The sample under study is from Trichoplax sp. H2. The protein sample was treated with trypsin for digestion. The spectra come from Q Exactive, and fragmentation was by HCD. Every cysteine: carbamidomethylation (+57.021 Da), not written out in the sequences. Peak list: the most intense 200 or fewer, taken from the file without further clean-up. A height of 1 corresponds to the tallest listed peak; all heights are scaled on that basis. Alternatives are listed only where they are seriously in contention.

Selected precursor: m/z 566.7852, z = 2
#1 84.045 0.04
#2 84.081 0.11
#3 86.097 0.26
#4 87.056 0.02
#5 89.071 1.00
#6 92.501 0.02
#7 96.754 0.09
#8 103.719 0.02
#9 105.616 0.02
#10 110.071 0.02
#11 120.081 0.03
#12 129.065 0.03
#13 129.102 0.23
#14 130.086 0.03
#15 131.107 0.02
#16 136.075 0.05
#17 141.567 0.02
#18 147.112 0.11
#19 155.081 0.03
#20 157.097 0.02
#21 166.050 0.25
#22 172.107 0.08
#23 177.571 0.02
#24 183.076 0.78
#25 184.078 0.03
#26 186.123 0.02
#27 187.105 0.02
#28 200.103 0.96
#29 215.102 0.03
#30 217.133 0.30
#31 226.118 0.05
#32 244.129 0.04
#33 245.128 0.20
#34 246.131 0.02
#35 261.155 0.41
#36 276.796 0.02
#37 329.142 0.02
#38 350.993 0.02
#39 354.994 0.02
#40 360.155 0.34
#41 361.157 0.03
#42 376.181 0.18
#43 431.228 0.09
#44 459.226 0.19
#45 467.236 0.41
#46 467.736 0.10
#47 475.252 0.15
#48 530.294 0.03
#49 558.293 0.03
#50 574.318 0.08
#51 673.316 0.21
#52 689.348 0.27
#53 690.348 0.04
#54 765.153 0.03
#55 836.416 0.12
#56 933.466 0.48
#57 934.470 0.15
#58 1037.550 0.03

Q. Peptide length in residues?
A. Peptide length = 10 residues.

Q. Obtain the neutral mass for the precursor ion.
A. 1131.556 Da [(m/z − 1.00728) × 2].

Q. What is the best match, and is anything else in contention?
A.
1. AQPFDVVDNK, probability 0.99

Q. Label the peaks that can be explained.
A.
- y1+, 147.11
- y2+, 261.16
- y3+, 376.18
- y4+, 475.25
- y5+, 574.32
- y6+, 689.35
- y7+, 836.42
- y8+, 933.47
- y8++, 467.24
- b2+, 200.10
- y1-H2O+, 129.10
- y1-NH3+, 130.09
- y2-NH3+, 244.13
- b2-NH3+, 183.08
- a2+, 172.11
- internal DV-CO, 187.11
- internal DV, 215.10
- internal PF-CO, 217.13
- internal QP, 226.12
- internal PF, 245.13
- internal VDN, 329.14
- internal PFD, 360.16
- internal PFDV, 459.23
- internal PFDVV, 558.29
- internal PFDVVD, 673.32
- imm. Q-NH3, 84.05
- imm. K-NH3, 84.08
- imm. N, 87.06
- imm. F, 120.08
- b2-NH3+ iso1, 184.08
- internal PF iso1, 246.13
- internal PFD iso1, 361.16
- y8++ iso1, 467.74
- y6+ iso1, 690.35
- y8+ iso1, 934.47

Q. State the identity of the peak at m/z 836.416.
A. The peak at m/z 836.416 is y7+: the last 7 residues (FDVVDNK), charge 1+.

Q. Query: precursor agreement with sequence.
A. With a calculated m/z of 566.7853, the error comes to -0.2 ppm.

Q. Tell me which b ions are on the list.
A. b2.